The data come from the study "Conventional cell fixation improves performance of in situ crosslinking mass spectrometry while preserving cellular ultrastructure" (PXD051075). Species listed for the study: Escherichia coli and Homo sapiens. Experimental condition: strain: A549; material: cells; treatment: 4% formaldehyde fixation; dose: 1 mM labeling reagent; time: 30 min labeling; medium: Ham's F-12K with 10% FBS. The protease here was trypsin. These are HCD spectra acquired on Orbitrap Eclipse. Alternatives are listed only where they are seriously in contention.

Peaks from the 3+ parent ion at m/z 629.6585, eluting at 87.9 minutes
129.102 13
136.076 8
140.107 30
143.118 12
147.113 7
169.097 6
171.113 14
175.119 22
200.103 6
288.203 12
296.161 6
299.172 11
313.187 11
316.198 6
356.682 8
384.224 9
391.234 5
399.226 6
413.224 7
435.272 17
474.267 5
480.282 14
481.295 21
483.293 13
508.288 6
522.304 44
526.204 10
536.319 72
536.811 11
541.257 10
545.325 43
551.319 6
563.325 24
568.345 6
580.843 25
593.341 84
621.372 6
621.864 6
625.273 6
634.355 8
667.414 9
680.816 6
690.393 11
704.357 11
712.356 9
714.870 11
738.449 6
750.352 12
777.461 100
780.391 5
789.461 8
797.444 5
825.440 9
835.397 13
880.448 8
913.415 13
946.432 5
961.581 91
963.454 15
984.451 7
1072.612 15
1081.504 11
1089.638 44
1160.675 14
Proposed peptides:
1. GC[Carbamidomethyl]RPGK[Propionyl]IVQMTEAEVR - very weak, 35%
2. anything else - moderate, 65%
Identified fragments: 175.12 y1, 474.27 y4, 704.36 y6, 835.40 y7, 963.45 y8, 712.36 b6, 356.68 b6 2+, 825.44 b7, 413.22 b7 2+, 946.43 y8-NH3, 797.44 a7